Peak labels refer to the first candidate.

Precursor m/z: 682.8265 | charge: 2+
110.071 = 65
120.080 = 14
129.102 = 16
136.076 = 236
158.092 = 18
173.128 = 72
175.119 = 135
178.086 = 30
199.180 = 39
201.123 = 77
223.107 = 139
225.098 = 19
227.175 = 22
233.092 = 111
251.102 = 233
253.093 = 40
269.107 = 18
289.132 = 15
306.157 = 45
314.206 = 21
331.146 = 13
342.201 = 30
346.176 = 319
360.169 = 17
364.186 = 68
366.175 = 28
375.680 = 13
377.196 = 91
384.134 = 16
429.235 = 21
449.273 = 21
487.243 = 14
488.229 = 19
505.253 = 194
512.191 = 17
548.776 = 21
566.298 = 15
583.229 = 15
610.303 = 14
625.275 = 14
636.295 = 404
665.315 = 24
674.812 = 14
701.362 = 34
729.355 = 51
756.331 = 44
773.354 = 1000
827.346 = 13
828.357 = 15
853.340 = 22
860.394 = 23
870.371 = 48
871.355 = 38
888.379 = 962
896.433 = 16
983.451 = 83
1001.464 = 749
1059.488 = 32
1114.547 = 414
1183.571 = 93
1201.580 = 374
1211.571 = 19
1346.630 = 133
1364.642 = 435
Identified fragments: {"773.35": "y6", "888.38": "y7", "1001.46": "y8", "1364.64": "precursor", "1114.55": "y9", "636.30": "y5", "1201.58": "y10", "346.18": "b3-18", "136.08": "imm. Y", "251.10": "b2", "505.25": "y4", "223.11": "a2", "175.12": "y1", "233.09": "b2-18", "1183.57": "y10-18", "377.20": "y3", "983.45": "y8-18", "201.12": "internal SL", "173.13": "internal SL-28", "364.19": "b3", "110.07": "imm. H", "729.36": "b6", "870.37": "y7-18", "306.16": "y2", "756.33": "y6-17", "253.09": "internal DH", "199.18": "internal LL-28", "871.36": "y7-17", "701.36": "a6", "1059.49": "b9", "342.20": "internal LLD", "366.18": "internal LDH", "860.39": "b7", "227.18": "internal LL", "314.21": "internal SLL", "548.78": "y9-18^2", "429.24": "internal SLLD", "488.23": "y4-17", "225.10": "internal DH-28", "158.09": "y1-17", "269.11": "internal HM", "360.17": "y3-17", "512.19": "internal DHMQ", "384.13": "internal DHM", "289.13": "y2-17", "487.24": "y4-18"}
Peptide candidates:
  YSLLDHMQAMR 99%
PTMs: none; Molecular formula: C58H93N17O17S2; Cleavages seen: 10 of 10; Precursor neutral mass: 1363.638 Da

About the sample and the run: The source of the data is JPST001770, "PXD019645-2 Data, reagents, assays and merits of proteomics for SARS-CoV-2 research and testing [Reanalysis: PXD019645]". Enzyme used for proteolysis: trypsin. The mass spectrometer was Orbitrap Fusion Lumos.